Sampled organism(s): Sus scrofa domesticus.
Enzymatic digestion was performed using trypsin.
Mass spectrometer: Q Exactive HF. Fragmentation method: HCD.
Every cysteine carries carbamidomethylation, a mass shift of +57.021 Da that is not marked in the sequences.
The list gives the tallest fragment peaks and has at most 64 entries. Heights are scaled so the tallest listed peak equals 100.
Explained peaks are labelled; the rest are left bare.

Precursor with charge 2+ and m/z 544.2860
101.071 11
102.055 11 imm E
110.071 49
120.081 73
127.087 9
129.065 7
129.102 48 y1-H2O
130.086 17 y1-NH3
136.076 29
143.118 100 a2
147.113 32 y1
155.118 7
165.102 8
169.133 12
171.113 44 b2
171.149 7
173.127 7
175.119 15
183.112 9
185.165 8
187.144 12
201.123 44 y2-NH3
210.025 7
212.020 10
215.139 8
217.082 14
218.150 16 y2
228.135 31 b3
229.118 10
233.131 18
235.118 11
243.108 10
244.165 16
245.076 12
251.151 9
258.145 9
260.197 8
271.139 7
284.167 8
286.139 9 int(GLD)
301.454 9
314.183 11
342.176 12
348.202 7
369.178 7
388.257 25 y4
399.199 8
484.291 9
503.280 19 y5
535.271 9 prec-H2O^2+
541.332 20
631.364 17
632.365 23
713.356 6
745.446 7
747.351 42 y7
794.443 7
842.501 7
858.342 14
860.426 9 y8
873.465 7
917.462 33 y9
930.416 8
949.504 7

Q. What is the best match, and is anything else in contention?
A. GLGLDEN(deam)GLAK (prob. 99%)